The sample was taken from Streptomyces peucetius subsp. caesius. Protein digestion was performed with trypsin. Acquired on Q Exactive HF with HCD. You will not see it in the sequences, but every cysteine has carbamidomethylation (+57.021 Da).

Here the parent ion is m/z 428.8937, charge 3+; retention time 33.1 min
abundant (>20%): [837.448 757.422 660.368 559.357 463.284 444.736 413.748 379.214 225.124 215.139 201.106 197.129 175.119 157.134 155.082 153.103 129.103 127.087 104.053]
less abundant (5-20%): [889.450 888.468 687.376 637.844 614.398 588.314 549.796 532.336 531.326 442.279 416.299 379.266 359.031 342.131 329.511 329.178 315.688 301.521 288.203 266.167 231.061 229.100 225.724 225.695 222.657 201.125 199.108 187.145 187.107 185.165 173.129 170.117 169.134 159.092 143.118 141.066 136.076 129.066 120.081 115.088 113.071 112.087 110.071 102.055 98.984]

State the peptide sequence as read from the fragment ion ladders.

Given a precursor m/z of 428.8937 and a charge of 3+, the neutral mass equals 1283.659 Da.

y ions in order from the C-terminus, measured from water plus a proton (19.018):
y1 175.119: +156.101 = R
y2 288.203: +113.084 = L/I
y3 416.299: +128.096 = K
y4 531.326: +115.027 = D
y5 660.368: +129.042 = E
y6 757.422: +97.054 = P
y7 888.468: +131.046 = M
Step from the last y ion to MH+: 396.20 = a gap (residues unknown)

Putting the steps together: [gap 396.20]MPEDKLR. This is not a full sequence. I and L are not distinguished.

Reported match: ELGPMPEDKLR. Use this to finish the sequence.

The gap of 396.20 is ELGP, calculated 396.201.
The whole peptide comes to 1283.654 Da, against 1283.659 measured.

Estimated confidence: almost certain, 99%
Marked peaks:
757.422,y6
379.214,y6^2+
175.119,y1
104.053,imm(M)
215.139,a2
225.124,b2-18
444.736,y7^2+
660.368,y5
531.326,y4
416.299,y3
102.055,a1
288.203,y2
112.087,imm(R-17)
329.511,y8^3+ 13C
888.468,y7
329.178,y8^3+
266.167,y4^2+
342.131,int(PED)